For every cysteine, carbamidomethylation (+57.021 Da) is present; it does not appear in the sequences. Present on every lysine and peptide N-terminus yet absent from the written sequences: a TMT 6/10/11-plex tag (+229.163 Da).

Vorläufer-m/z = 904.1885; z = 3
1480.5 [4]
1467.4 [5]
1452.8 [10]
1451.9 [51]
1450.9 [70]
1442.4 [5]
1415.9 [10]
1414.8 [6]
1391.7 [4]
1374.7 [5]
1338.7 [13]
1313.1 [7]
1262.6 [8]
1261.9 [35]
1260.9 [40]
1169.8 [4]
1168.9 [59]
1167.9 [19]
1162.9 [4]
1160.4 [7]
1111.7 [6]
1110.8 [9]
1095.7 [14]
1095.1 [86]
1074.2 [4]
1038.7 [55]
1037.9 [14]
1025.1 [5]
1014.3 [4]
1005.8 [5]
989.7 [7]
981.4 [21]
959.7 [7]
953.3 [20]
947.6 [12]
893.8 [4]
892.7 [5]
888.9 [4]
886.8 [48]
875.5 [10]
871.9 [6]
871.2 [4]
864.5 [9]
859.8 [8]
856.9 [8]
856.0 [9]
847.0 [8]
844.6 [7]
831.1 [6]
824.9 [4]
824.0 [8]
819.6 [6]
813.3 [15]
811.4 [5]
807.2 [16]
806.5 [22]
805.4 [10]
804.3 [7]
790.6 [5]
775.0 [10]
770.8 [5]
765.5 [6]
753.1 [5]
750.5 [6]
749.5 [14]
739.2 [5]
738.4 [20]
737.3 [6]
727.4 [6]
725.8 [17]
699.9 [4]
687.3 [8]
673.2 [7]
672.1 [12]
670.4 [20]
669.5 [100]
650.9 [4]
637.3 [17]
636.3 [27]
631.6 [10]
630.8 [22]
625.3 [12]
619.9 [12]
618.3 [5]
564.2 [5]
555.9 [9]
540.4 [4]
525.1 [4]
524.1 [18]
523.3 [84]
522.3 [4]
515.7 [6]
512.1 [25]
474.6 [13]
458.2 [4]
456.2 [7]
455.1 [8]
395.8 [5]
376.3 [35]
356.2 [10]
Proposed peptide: LDITFQYQVIPEEVGLLFK
Posterior probability: 99%
Modified residues: only the fixed ones | Elemental formula: C124[13C]8H206N24[15N]2O34 | Taxon: Paratrimastix pyriformis | Precursor neutral mass: 2709.544 Da
Matched peaks:
ion	m/z
b9++	669.5
b17++	1095.1
y2	523.3
b10	1450.9
b10 isotope	1451.9
y9	1260.9
y1	376.3
y9 isotope	1261.9
y3	636.3
y9++	630.8
y5	806.5
b15++	981.4
b14++	953.3
y2 isotope	524.1
b10++	725.8
y4	749.5
b6	947.6
b8++	619.9
b7	1110.8
b7++	555.9
y10++	687.3
y4 isotope	750.5
b7 isotope	1111.7
b5	819.6
b2	458.2

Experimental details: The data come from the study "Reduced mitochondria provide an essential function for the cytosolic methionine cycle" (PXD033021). Species of origin: Paratrimastix pyriformis. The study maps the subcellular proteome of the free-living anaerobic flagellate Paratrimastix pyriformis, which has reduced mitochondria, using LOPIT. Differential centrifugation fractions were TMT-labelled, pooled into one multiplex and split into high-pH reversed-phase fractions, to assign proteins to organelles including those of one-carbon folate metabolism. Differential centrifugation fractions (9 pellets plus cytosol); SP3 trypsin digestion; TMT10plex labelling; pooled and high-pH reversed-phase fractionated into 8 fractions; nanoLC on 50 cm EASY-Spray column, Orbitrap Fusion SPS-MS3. Sample details: material: cells; tmt channels: differential centrifugation subcellular fractions (LOPIT). The proteins were cleaved with trypsin. Fragmentation was carried out by CID, with Orbitrap Fusion as the instrument. Fragment m/z values are accurate only to about 0.5.